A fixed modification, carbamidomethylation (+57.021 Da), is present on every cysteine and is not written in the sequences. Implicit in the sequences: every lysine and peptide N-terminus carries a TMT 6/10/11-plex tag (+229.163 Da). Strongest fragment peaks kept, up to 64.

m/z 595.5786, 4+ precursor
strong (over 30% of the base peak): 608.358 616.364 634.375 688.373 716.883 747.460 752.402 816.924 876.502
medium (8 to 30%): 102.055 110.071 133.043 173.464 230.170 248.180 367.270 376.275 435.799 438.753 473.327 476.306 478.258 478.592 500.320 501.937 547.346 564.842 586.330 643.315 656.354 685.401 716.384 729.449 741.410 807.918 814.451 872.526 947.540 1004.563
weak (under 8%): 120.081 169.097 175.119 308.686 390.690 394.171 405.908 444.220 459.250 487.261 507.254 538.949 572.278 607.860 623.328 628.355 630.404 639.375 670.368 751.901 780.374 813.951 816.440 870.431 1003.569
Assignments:
102.06  immonium E
110.07  immonium H
120.08  immonium F
133.04  immonium C(cam)
230.17  tag ion
367.27  y2^2
376.28  y1
405.91  y6^3
435.80  y3^2
459.25  y7^3
476.31  b2
478.26  y8^3
478.59  y8^3 isotope
500.32  y4^2
501.94  y9^3
547.35  b3
564.84  y5^2
608.36  y6^2
616.36  b4-18
634.38  b4
688.37  y7^2
716.88  y8^2
729.45  b5-18
747.46  b5
752.40  y9^2
807.92  y10-18^2
816.92  y10^2
876.50  b6
947.54  b7
1004.56  b8
Interpretation: FVASLEAGCSEEHKK
Match probability: 0.99
Alternatives: nothing close
Mods: only the fixed ones
Calculated mass: 2378.2873 Da
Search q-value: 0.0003
Protein match: 2-nitropropane dioxygenase-like protein (CTHT_0066250, G0SGG5)
Protein positions: 230-244
Organism: Chaetomium thermophilum
Observed mass: 2378.285 Da

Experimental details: In terms of species, the sample is from Thermochaetoides thermophila. The sample: strain: CGMCC 3.17990; material: mycelium; medium: CCM medium; time: 3 days growth; temperature: 30, 50 and 55 °C mixed in one TMT set; fraction: 1. The sample was digested using trypsin. Acquired on Q Exactive Plus with HCD.